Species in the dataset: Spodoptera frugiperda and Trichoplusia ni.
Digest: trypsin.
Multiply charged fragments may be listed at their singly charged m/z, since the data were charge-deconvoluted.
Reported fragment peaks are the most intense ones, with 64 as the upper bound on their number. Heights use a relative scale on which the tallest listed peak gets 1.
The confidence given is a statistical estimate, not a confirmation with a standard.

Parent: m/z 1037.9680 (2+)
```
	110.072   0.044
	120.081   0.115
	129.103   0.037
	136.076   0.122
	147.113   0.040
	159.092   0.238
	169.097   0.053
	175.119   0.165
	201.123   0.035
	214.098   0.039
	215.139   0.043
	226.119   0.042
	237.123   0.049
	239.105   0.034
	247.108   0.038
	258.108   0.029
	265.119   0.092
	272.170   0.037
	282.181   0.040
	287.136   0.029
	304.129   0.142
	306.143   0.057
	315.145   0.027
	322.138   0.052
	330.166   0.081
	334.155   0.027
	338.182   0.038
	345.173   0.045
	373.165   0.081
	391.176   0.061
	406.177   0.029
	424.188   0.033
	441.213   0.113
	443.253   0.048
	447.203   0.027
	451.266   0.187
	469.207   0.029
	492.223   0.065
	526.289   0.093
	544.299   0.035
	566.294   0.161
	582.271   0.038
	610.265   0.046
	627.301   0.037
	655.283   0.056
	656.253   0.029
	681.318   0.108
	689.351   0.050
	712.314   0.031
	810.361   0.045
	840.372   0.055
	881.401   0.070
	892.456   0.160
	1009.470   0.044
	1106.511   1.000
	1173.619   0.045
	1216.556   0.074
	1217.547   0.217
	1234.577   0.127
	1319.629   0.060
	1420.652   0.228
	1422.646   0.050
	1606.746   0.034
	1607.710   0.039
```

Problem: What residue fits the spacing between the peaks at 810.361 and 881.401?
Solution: Observed 71.040, residue mass 71.037, matched to alanine (A).

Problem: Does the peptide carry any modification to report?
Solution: No modification to report.

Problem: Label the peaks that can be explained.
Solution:
F immonium	120.081
Y immonium	136.076
W immonium	159.092
y1	175.119
int QP	226.119
a2	237.123
b2-H2O	247.108
b2	265.119
b3-H2O	304.129
int TGF	306.143
int WQ	315.145
b3	322.138
int FW	334.155
y2	338.182
int WW-CO	345.173
int WW	373.165
int GFW	391.176
a4	441.213
y3	451.266
b4	469.207
int TGFW	492.223
y4	566.294
b5	655.283
int PQAEDD	656.253
y5	681.318
y6	810.361
y7	881.401
y8	1009.470
y9	1106.511
y10-H2O	1216.556
y10-NH3	1217.547
y10	1234.577
y11	1420.652
y12	1606.746

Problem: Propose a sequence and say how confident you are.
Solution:
#1 YTGFWWQPQAEDDIYR (confidence 99%)

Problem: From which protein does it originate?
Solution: Dipeptidyl peptidase 9 isoform X1 (LOC118278584, A0A9R0E7J5, Spodoptera frugiperda), residues 246 to 261; it is shared, with other genes numbering 1.

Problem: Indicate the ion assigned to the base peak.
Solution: m/z 1106.511 is y9: the last 9 residues (PQAEDDIYR), charge 1+.

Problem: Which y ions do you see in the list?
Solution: y1, y2, y3, y4, y5, y6, y7, y8, y9, y10, y11 and y12.

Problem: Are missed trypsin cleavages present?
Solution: Missed cleavages: none.